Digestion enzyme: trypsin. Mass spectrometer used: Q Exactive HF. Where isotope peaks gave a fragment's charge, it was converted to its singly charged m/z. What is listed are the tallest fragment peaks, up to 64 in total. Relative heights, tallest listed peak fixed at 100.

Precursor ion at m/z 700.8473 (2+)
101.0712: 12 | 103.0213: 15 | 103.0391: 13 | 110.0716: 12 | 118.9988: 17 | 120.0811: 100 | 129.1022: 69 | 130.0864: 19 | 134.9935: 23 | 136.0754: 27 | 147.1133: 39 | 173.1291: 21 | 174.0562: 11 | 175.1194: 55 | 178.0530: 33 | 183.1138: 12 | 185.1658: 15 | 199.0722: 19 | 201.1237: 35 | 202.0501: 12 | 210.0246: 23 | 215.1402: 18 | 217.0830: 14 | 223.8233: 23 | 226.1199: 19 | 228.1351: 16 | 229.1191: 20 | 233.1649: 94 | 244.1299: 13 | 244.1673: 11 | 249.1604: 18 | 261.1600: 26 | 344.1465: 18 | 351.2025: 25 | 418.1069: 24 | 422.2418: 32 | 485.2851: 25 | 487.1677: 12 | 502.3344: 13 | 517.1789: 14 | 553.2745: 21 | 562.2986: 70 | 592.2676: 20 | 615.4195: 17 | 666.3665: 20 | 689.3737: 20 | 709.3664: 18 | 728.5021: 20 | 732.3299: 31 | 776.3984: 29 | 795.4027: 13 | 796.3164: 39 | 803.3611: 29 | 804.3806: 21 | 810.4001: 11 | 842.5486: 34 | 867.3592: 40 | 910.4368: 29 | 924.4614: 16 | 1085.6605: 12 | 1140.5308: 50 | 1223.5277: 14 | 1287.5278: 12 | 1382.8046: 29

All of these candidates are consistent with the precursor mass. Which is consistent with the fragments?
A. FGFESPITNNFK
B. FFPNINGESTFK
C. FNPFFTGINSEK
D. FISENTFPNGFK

Answer: D

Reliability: confident
Peak assignments: 120.0811 [immonium F], 233.1649 [a2], 562.2986 [y5], 129.1022 [y1-H2O], 1140.5308 [y10], 147.1133 [y1], 261.1600 [b2], 351.2025 [y3], 130.0864 [y1-NH3], 709.3664 [y6], 924.4614 [y8]